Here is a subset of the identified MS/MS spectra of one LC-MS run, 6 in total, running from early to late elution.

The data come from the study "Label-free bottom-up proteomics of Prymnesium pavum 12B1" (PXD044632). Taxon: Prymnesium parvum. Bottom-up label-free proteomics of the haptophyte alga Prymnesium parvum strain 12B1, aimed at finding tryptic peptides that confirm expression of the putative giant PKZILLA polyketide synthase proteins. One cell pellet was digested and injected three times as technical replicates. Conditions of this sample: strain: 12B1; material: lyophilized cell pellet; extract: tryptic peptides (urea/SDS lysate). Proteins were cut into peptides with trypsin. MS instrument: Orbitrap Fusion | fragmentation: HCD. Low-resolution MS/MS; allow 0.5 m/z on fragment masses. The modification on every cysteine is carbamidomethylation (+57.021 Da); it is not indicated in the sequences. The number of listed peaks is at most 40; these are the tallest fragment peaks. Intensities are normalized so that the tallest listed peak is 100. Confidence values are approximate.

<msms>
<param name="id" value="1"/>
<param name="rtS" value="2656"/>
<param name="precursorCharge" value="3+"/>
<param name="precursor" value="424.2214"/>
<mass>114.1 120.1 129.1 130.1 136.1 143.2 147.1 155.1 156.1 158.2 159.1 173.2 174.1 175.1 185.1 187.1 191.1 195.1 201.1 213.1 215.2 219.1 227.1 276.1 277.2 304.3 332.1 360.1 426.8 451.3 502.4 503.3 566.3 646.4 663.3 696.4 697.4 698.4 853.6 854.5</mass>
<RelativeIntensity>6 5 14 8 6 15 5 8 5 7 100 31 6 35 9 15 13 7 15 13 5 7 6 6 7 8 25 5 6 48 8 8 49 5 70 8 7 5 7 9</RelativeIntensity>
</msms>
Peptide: AESMGVGHTIIR
Posterior probability: 90%
Bonds covered: 4 of 11; Neutral mass: 1269.642 Da
Interpreted peaks: 173.2 a2, 175.1 y1, 201.1 b2, 502.4 y4, 696.4 y6

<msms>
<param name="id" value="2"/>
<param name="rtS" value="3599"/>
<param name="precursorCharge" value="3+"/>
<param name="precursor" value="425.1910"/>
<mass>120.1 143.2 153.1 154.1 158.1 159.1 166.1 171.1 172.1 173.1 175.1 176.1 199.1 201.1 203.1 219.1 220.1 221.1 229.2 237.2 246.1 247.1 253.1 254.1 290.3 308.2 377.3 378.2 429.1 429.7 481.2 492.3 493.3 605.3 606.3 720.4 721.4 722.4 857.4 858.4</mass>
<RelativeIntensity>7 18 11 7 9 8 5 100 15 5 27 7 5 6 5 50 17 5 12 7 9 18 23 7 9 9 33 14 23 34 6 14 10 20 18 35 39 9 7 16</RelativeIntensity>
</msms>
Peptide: DMAVHDLDMAR
Posterior probability: 99%
Bonds covered: 8 of 10; Neutral mass: 1272.551 Da
Interpreted peaks: 158.1 y1-NH3, 175.1 y1, 219.1 a2, 229.2 y2-NH3 or b2-H2O, 246.1 y2, 247.1 b2, 377.3 y3, 429.7 y7++, 492.3 y4, 605.3 y5, 720.4 y6, 857.4 y7

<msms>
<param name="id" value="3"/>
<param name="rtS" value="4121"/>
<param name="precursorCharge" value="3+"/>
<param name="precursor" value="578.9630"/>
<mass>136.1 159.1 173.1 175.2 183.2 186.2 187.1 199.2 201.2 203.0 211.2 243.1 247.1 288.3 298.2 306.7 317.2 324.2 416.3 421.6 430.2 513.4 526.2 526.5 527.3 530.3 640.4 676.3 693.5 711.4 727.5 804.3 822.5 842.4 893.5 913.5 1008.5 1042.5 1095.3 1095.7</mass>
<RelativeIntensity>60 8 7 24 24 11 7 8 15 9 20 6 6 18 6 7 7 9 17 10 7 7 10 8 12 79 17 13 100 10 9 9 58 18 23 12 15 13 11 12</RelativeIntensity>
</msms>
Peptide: MGKPILSDAEYNQLR
Posterior probability: 99%
Bonds covered: 11 of 14; Neutral mass: 1733.867 Da
Interpreted peaks: 136.1 imm. Y, 159.1 b3++, 175.2 y1, 288.3 y2, 317.2 b3, 416.3 y3, 421.6 b8++, 527.3 b5, 530.3 y4, 640.4 b6, 676.3 y5-NH3, 693.5 y5, 727.5 b7, 804.3 y6-H2O, 822.5 y6, 842.4 b8, 893.5 y7, 913.5 b9, 1008.5 y8, 1042.5 b10, 1095.7 y9

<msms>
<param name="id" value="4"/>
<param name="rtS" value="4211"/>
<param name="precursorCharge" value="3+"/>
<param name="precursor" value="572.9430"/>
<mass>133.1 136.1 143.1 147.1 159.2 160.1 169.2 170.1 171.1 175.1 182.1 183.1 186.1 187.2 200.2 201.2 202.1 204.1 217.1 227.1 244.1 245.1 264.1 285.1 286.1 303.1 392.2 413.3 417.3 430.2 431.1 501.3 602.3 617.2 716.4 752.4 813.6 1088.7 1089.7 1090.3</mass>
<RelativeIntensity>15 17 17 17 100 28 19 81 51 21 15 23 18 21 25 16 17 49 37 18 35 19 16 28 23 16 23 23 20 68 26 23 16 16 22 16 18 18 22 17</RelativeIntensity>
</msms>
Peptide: WDQAKPFEVDAPEGK
Posterior probability: 90%
Bonds covered: 3 of 14; Neutral mass: 1715.807 Da
Interpreted peaks: 147.1 y1, 159.2 imm. W, 186.1 y2-H2O, 187.2 y2-NH3, 204.1 y2, 430.2 y4 or b3, 501.3 y5

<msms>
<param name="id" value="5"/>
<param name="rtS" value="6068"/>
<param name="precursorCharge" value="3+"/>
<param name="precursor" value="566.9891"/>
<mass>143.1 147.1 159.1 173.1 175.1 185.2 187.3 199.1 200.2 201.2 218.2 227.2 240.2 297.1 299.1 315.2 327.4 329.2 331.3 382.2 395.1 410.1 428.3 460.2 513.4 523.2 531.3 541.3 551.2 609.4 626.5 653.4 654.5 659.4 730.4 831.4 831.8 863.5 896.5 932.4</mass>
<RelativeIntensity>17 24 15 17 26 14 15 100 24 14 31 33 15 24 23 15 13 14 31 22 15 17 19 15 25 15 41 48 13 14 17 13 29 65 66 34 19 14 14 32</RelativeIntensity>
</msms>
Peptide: LLEQGLITTAQAELAK
Posterior probability: 99%
Bonds covered: 12 of 15; Neutral mass: 1697.945 Da
Interpreted peaks: 147.1 y1, 199.1 a2, 218.2 y2, 227.2 b2, 331.3 y3, 460.2 y4, 513.4 y5-H2O or a5, 523.2 y10++ or b5-H2O, 531.3 y5, 541.3 b5, 654.5 b6, 659.4 y6, 730.4 y7, 831.4 y8, 932.4 y9

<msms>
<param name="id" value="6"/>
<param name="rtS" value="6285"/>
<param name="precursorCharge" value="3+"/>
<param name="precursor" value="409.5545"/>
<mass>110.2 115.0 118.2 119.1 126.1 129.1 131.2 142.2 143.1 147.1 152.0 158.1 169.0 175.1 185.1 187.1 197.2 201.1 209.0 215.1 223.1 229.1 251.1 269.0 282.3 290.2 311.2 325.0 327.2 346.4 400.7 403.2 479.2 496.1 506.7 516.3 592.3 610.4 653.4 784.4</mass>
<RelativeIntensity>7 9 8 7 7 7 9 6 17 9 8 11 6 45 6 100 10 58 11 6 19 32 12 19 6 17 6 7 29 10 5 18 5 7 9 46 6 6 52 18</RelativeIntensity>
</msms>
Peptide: TLDLMHLLDR
Posterior probability: 99%
Bonds covered: 7 of 9; Neutral mass: 1225.642 Da
Interpreted peaks: 110.2 imm. H, 158.1 y1-NH3, 175.1 y1, 187.1 a2, 197.2 b2-H2O, 215.1 b2, 290.2 y2, 327.2 y5++, 403.2 y3, 506.7 y8++, 516.3 y4, 653.4 y5, 784.4 y6